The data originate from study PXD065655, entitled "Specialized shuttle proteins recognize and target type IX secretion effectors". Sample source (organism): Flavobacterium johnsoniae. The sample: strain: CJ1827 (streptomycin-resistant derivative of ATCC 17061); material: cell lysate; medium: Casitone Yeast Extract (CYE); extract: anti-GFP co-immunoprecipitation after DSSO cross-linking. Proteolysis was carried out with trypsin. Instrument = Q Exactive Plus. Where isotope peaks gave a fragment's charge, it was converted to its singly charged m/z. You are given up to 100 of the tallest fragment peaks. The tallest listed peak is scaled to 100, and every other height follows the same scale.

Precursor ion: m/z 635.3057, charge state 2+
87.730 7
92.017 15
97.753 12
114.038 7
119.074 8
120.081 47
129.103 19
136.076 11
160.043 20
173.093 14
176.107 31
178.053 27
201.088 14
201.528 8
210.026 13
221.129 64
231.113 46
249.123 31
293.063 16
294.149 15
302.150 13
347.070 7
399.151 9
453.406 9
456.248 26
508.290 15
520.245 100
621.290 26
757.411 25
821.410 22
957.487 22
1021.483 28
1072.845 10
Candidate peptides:
1) FTAESITPEM[+15.9949]K (0.99)
PTMs: oxidation on M10; Formula: C55H88N12O20S; Calculated mass: 1268.5959 Da; Bonds covered: 5 of 10; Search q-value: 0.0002; Precursor neutral mass: 1268.597 Da
Peak identities: 520.245: y4 | 221.129: a2 | 120.081: immonium F | 231.113: b2-H2O | 249.123: b2 | 1021.483: y9 | 456.248: y4-CH4SO | 621.290: y5 | 757.411: y7-CH4SO | 957.487: y9-CH4SO | 821.410: y7 | 129.103: y1-H2O | 294.149: y2 | 201.088: internal AE | 173.093: internal TA | 302.150: b3-H2O